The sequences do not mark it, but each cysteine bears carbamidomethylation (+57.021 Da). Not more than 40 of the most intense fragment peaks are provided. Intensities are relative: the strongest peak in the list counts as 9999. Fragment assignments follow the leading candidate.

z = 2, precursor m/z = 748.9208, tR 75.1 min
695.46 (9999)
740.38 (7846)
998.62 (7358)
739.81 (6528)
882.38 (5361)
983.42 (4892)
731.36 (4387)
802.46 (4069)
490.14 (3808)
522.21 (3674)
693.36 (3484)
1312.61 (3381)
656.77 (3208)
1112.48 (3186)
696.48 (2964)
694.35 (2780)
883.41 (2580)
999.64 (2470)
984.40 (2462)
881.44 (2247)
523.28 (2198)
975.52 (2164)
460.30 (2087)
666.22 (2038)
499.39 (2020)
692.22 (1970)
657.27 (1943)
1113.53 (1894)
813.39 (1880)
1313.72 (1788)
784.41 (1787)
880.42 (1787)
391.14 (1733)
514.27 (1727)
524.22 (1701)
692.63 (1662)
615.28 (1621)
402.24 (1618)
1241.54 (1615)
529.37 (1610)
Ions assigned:
- 460.30: y4
- 998.62: y9
- 499.39: b5
- 740.38: parent-H2O++
- 999.64: y9 isotope
Match: GTVLQPLQTVTPSR [45%]

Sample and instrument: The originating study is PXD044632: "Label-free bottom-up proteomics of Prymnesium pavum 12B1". The sample derives from Prymnesium parvum. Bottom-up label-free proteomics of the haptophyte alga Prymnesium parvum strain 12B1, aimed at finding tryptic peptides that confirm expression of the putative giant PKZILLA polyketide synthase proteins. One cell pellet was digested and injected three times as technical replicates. Recorded for this sample: strain: 12B1; material: lyophilized cell pellet; extract: tryptic peptides (urea/SDS lysate). Digestion was done with trypsin. Instrument used: Orbitrap Fusion. Fragmentation used: CID. Expect fragment mass errors of up to 0.5 m/z.